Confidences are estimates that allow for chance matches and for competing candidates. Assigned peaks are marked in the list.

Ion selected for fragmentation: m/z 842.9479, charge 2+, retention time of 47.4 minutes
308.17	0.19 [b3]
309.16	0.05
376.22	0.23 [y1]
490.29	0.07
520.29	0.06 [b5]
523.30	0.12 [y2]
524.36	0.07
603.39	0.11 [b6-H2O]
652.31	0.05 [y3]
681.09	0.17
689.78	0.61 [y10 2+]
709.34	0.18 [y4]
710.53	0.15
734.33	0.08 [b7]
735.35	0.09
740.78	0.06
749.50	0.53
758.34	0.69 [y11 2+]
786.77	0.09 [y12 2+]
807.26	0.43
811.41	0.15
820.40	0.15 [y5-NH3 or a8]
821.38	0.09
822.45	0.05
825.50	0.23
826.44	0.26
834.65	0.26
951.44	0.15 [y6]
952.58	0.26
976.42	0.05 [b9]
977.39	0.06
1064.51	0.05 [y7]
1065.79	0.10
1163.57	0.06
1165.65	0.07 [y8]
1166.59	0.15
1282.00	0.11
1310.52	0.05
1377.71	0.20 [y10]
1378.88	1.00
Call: LGHPDTLNQGEFK(+229.16) - very high
Calculated mass: 1683.8783 Da; Error: +1.7 ppm; Cleavages seen: 10 of 12; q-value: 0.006; Protein: Protein S100-A9 (S100A9, P06702); Location: 26-38; Taxon: Homo sapiens; Order not fixed by the main ion series: P4-D5, N8-Q9

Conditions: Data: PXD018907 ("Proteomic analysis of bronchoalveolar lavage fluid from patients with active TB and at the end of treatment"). The material is from Homo sapiens. Conditions of this sample: material: bronchoalveolar lavage fluid supernatant; mixed groups: active TB pretreatment and end of treatment in one TMT set; extract: albumin and IgG depleted, C18 StageTip fractionated peptides; fraction: fraction 2. Protease for the digest: trypsin. Fragment spectra were generated by CID and measured on Orbitrap Fusion Lumos. Expect fragment mass errors of up to 0.5 m/z.